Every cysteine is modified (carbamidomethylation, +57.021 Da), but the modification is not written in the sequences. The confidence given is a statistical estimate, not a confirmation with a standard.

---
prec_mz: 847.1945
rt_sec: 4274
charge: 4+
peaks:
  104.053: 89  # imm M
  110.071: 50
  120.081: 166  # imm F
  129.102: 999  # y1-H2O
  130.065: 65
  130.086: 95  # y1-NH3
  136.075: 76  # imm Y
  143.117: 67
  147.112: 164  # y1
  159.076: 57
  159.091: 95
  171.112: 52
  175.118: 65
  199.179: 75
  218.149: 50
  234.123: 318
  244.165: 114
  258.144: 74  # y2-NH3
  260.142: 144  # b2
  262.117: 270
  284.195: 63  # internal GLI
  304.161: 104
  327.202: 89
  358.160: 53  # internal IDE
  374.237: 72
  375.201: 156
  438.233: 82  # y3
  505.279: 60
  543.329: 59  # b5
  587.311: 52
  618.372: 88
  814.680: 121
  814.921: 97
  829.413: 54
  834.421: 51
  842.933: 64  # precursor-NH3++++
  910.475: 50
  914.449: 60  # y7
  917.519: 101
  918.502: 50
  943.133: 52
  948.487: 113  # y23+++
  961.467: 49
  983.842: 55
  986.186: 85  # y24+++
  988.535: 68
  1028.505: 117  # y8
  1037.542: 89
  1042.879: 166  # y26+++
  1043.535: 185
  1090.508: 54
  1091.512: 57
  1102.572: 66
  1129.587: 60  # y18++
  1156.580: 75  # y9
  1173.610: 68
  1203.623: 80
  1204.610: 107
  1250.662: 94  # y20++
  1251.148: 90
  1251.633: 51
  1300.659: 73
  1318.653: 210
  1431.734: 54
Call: MKGLIDEVNQDFTNRINKLKNSLFEYQK, 90%
Molecular formula: C150H241N41O46S; Mass error: -0.3 ppm; Matched intensity: 43%; Cleavages seen: 10 of 27; Protein match: Fibrinogen alpha chain (FGA, P02671); Organism: Homo sapiens; Measured neutral mass: 3384.749 Da; Residues the ladder does not order: M1-K2, G3-L4, D6-V8, N9-Q10, D11-L19, S22-E25, Y26-Q27

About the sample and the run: The biological source of the sample is Homo sapiens. The sample: material: ejaculated spermatozoa. Enzyme used for proteolysis: trypsin. Method used for fragmentation: HCD.